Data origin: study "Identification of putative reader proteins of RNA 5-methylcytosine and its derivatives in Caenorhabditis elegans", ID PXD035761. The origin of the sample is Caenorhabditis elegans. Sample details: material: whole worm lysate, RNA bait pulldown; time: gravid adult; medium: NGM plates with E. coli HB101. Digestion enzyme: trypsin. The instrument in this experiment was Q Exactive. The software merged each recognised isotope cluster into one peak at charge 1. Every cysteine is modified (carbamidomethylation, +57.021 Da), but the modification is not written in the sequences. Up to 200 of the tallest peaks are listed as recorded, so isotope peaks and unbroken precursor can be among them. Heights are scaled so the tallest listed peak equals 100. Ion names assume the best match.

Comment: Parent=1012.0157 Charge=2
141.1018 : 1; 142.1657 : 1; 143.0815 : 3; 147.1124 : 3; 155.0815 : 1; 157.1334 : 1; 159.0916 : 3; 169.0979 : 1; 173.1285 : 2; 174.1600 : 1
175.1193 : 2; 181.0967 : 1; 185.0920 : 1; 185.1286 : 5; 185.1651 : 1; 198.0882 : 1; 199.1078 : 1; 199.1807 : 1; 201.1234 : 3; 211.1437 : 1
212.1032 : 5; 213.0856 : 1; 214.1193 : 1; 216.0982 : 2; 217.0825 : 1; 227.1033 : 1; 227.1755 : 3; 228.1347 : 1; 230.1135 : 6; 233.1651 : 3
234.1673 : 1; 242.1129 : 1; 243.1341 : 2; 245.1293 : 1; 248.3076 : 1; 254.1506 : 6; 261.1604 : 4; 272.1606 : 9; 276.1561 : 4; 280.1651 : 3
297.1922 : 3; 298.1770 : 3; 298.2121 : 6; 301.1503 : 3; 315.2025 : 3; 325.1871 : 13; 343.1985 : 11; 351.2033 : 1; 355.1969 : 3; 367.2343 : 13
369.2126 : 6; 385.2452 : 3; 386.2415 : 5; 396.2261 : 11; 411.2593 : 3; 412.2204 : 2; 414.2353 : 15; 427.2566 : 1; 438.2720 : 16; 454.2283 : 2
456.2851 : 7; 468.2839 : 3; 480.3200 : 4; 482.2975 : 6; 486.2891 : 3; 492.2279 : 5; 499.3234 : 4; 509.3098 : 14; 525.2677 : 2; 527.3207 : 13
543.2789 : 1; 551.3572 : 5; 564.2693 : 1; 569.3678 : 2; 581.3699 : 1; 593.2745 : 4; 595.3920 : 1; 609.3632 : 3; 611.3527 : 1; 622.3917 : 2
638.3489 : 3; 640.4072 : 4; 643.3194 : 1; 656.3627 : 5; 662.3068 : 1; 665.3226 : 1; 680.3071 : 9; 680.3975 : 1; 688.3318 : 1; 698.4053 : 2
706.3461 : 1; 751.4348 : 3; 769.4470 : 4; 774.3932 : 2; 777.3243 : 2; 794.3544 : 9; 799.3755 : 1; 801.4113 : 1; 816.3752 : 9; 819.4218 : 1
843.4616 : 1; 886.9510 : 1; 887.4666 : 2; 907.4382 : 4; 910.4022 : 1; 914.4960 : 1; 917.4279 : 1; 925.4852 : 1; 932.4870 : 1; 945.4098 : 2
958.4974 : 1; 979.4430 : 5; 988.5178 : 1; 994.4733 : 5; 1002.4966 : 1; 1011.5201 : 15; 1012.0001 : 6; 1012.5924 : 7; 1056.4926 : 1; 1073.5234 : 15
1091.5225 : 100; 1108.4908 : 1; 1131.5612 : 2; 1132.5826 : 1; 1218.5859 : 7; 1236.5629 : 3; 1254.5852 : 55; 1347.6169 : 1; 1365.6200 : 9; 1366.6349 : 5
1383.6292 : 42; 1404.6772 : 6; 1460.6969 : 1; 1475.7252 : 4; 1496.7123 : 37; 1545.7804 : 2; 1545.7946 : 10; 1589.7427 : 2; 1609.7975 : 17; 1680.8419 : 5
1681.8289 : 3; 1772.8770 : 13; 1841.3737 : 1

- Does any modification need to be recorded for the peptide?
  Negative.

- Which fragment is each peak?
  m/z 147.11: y1 +K
m/z 276.16: y2 +E
m/z 492.23: y4 +TD
m/z 593.27: y5 +T
m/z 680.31: y6 +S
m/z 794.35: y7 +N
m/z 907.44: y8 +L
m/z 994.47: y9 +S
m/z 1091.52: y10 +P
m/z 1254.59: y11 +Y
m/z 1383.63: y12 +E
m/z 1496.71: y13 +L
m/z 1609.80: y14 +L
m/z 1680.84: y15 +A
m/z 143.08: b2 +AA
m/z 230.11: b3 +S
m/z 343.20: b4 +L
m/z 414.24: b5 +A
m/z 527.32: b6 +L
m/z 640.41: b7 +L
m/z 769.45: b8 +E
m/z 662.31: y6-H2O
m/z 777.32: y7-NH3
m/z 1365.62: y12-H2O
m/z 212.10: b3-H2O
m/z 325.19: b4-H2O
m/z 396.23: b5-H2O
m/z 509.31: b6-H2O
m/z 622.39: b7-H2O
m/z 751.43: b8-H2O
m/z 914.50: b9-H2O
m/z 315.20: a4
m/z 386.24: a5
m/z 499.32: a6
m/z 157.13: int. LA-CO
m/z 173.13: int. SL-CO
m/z 185.09: int. PS
m/z 185.13: int. LA
m/z 199.18: int. LL-CO
m/z 201.12: int. SL
m/z 217.08: int. TD
m/z 227.18: int. LL
m/z 228.13: int. LN
m/z 243.13: int. LE
m/z 254.15: int. ASL-H2O
m/z 272.16: int. ASL
m/z 280.17: int. PSL-H2O
m/z 298.18: int. PSL
m/z 298.21: int. LAL
m/z 385.25: int. SLAL
m/z 412.22: int. PSLN
m/z 427.26: int. ALLE
m/z 1366.63: y12-H2O+i

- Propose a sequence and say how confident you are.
  AASLALLEYPSLNSTTDEK
ID confidence: 0.99

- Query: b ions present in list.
  b2, b3, b4, b5, b6, b7 and b8.

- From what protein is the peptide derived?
  Lipoamide acyltransferase component of branched-chain alpha-keto acid dehydrogenase complex, mitochondrial (dbt-1, Q23571), residues 280 to 298.

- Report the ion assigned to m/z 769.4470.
  The peak at m/z 769.4470 comes from b8, that is, the first 8 residues (AASLALLE), charge 1+.